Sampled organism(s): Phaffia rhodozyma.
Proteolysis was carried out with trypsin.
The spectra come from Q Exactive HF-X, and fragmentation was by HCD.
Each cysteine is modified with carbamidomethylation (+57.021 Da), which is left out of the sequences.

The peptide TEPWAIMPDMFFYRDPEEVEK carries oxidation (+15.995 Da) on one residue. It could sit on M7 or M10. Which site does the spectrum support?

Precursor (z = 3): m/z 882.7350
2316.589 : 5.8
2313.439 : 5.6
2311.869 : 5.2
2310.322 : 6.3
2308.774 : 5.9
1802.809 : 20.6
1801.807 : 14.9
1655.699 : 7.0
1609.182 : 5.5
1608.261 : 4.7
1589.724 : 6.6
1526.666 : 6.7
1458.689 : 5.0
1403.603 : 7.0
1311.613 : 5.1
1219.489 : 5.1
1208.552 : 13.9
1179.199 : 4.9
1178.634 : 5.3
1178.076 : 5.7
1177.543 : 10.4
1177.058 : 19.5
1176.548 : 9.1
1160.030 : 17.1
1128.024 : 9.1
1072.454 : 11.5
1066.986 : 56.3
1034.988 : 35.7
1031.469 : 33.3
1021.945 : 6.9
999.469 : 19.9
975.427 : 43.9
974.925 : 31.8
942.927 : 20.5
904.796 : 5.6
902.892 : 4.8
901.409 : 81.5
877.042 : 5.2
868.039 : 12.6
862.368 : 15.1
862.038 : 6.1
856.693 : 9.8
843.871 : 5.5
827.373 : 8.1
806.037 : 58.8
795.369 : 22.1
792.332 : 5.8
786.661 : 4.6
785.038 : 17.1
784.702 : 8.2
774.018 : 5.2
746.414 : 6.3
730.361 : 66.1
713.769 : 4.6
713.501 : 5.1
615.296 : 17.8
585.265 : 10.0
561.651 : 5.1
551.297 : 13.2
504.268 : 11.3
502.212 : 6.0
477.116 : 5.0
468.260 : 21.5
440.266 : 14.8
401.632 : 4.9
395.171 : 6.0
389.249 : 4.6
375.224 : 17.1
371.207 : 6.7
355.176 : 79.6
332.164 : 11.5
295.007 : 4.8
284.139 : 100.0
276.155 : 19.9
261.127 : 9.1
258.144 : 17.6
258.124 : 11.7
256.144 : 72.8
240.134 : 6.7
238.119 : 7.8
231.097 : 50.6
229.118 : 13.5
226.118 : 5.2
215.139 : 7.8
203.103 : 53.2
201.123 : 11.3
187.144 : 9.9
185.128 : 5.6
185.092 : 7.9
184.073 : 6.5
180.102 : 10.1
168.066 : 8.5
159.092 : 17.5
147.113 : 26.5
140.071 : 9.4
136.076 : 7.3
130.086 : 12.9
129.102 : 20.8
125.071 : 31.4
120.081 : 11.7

The modification must be on M7, not on M10, to fit y12++ at 795.369 and y12 at 1589.724. The residue carrying it is M7: TEPWAIM[Oxidation]PDMFFYRDPEEVEK.

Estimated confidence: high, 99%
Marked peaks: y1 +K = 147.11 | y2 +E = 276.16 | y3 +V = 375.22 | y4 +E = 504.27 | y6 +PE = 730.36 | y10 = 1311.61 | y11 +F = 1458.69 | y12 +M = 1589.72 | y12++ = 795.37 | y15++ +M[Oxidation]PD = 974.93 | y16++ +I = 1031.47 | y17++ +A = 1066.99 | y18++ +W = 1160.03 | y19++ +P = 1208.55 | y19+++ = 806.04 | b2 +TE = 231.10 | b5 +PWA = 585.27 | b14 = 1801.81 | b14++ = 901.41 | y1-H2O = 129.10 | y1-NH3 = 130.09 | y2-H2O = 258.14 | y5-H2O = 615.30 | y13-H2O++ = 843.87 | y15-CH4SO++ = 942.93 | y16-CH4SO++ = 999.47 | y17-CH4SO++ = 1034.99 | y18-CH4SO++ = 1128.02 | y19-CH4SO++ = 1176.55 | b7-H2O = 827.37 | a2 = 203.10 | int. AIM[Oxidation] = 332.16 | int. PWA = 355.18 | int. WAI = 371.21 | int. PWAI = 468.26 | immonium F = 120.08 | immonium Y = 136.08 | immonium W = 159.09 | y15++ M+1 = 975.43 | y19-CH4SO++ M+1 = 1177.06 | b14 M+1 = 1802.81